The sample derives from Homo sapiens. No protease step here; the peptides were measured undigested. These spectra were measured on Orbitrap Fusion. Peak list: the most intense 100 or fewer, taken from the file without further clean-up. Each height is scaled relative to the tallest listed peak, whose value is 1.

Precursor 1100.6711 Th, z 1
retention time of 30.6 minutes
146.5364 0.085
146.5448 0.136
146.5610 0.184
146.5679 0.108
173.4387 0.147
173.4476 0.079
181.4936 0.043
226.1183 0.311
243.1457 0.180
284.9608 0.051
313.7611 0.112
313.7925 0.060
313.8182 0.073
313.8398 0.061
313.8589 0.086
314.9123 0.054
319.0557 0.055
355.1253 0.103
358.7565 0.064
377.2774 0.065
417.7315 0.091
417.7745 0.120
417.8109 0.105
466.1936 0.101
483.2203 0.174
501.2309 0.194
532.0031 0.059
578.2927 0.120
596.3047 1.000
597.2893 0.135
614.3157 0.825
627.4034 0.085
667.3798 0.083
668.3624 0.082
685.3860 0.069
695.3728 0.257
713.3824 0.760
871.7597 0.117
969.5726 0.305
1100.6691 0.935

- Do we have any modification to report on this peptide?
  Negative.

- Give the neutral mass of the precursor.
  Neutral mass: 1099.664 Da; formula: (m/z − 1.00728) × 1.

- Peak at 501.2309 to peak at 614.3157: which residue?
  Taking the difference yields 113.0848, in agreement with leucine or isoleucine (L/I), residue mass 113.0841.

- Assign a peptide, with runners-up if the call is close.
    EENKLVKKI, confident

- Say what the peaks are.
  501.2309 b4, 614.3157 b5, 713.3824 b6, 969.5726 b8, 483.2203 b4-H2O, 596.3047 b5-H2O, 597.2893 b5-NH3, 695.3728 b6-H2O, 685.3860 a6, 1100.6691 parent, 243.1457 int(NK)

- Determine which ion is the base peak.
  Assignment for m/z 596.3047: b5-H2O, i.e. the first 5 residues (EENKL), charge 1+ after loss of water.

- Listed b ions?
  b4, b5, b6 and b8.